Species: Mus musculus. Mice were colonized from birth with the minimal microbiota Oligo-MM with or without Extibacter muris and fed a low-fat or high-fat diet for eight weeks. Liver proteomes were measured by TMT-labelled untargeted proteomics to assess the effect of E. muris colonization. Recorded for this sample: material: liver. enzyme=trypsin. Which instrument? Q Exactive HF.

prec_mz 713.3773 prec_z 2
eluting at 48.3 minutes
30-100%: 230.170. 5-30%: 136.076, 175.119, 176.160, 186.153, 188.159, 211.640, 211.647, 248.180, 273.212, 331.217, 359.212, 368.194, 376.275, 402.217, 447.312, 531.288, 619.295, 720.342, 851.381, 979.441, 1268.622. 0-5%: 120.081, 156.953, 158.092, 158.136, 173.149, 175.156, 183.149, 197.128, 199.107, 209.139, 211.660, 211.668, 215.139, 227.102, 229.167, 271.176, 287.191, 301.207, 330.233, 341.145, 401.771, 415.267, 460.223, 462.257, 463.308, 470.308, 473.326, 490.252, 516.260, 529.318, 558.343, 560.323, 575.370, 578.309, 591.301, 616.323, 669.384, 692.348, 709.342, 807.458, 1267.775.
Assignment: [TMT6plex]-EMETMQAK[TMT6plex]
Confidence in the match: near certain
PTMs: a TMT 6/10/11-plex tag on the N-terminus and a TMT 6/10/11-plex tag on K8
Elemental formula: C54[13C]8H106N12[15N]2O19S2
Error: -0.6 ppm
Matched intensity: 51%
Backbone bonds with an ion: 7 of 7
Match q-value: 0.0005
Source protein: CAP-Gly domain-containing linker protein 1 (Clip1, Q922J3)
Residues: 644-651
Order not fixed by the main ion series: none
What each peak is: 376.275: y1, 447.312: y2, 575.370: y3, 807.458: y5, 359.212: b1, 490.252: b2, 619.295: b3, 720.342: b4, 851.381: b5, 979.441: b6, 558.343: y3-NH3, 331.217: a1, 462.257: a2, 591.301: a3, 692.348: a4, 230.170: intact tag